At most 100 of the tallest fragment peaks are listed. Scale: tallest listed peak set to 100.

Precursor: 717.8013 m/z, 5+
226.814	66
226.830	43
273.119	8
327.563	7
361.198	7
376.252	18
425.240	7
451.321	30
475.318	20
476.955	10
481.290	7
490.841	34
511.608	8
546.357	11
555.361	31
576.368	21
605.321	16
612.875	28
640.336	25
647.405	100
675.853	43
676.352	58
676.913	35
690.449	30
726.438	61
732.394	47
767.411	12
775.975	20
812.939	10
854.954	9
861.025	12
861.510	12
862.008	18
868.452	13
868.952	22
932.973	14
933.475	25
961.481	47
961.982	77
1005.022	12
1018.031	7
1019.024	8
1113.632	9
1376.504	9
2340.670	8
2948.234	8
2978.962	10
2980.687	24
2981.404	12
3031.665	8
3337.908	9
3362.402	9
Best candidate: [+304.2071]-SVSRDEVMAALSGQEGIVVQDEPK[+304.2071]K[+304.2071]
Reliability: 99%
Explained intensity: 53% | Backbone bonds with an ion: 13 of 24 | Source protein: Aspartate-semialdehyde dehydrogenase (asd, Q6MQI2) | Protein positions: 245-269 | Precursor neutral mass: 3583.970 Da | Order not shown by the fragments: S1-D5, E6-A9, S12-Q14, V19-Q20, P23-K24
Peak assignments: 273.12 -> internal SGQ, 327.56 -> y3³⁺, 425.24 -> b5²⁺, 451.32 -> y1, 490.84 -> y3²⁺, 546.36 -> y4-H2O²⁺, 555.36 -> y4²⁺, 612.88 -> y5²⁺, 640.34 -> b9²⁺, 675.85 -> b10²⁺, 676.35 -> b10²⁺ 13C, 726.44 -> y7²⁺, 732.39 -> b11²⁺, 775.98 -> y8²⁺, 861.03 -> y10²⁺, 868.45 -> b14²⁺, 868.95 -> b14²⁺ 13C, 932.97 -> b15²⁺, 933.48 -> b15²⁺ 13C, 961.48 -> b16²⁺, 961.98 -> b16²⁺ 13C, 1018.03 -> b17²⁺

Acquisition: The biological material was derived from Bdellovibrio bacteriovorus HD100. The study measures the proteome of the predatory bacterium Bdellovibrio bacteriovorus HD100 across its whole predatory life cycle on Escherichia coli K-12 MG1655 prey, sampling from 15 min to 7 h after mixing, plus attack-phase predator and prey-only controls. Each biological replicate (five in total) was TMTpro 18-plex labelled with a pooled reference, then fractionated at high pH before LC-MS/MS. Conditions of this sample: strain: HD100 and K-12 MG1655; material: cell pellet; genotype: wild type; medium: Ca/HEPES buffer. The protein sample was treated with trypsin for digestion. The instrument used was Orbitrap Fusion Lumos.